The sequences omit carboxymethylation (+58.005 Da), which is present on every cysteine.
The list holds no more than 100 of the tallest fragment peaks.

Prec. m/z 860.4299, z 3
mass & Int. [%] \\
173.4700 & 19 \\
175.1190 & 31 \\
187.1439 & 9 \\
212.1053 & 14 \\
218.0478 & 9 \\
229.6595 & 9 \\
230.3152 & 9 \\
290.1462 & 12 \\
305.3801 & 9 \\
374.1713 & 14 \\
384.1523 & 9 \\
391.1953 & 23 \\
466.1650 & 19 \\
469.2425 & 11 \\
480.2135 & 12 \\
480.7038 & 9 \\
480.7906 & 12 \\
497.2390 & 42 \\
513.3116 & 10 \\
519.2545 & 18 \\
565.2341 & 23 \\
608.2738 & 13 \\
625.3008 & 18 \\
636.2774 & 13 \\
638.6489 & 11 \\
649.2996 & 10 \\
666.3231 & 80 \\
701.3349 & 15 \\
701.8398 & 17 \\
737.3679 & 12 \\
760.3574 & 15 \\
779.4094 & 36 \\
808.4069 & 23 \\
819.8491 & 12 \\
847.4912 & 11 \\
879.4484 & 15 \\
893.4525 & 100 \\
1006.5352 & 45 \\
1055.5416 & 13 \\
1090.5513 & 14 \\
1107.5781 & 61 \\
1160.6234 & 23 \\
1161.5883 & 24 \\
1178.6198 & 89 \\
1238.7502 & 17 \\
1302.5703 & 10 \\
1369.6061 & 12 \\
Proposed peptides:
- DGPNIQTSFLDNVATLNIFQTDR, near certain, 99%
Mods: none
Chemical formula: C112H175N31O39
Theoretical neutral mass: 2578.2663 Da
Precursor mass error: +0.6 ppm
Share of listed intensity explained: 68%
Cleavages seen: 13 of 22
Peaks accounted for: y1 at 175.1190, int(PN) at 212.1053, y2 at 290.1462, y3-NH3 at 374.1713, b4 at 384.1523, y3 at 391.1953, a5 at 469.2425, b5-NH3 at 480.2135, b5 at 497.2390, y4 at 519.2545, b6-NH3 at 608.2738, b6 at 625.3008, y5-NH3 at 649.2996, y5 at 666.3231, y6 at 779.4094, y7 at 893.4525, y8 at 1006.5352, y9-NH3 at 1090.5513, y9 at 1107.5781, y10-H2O at 1160.6234, y10-NH3 at 1161.5883, y10 at 1178.6198

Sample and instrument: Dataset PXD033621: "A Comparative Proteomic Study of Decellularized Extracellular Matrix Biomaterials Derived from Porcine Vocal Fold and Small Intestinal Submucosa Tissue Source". Source organism: Sus scrofa. The sample: material: vocal fold; treatment: decellularized. The digest was prepared with trypsin. What were the spectra measured on? Orbitrap Fusion.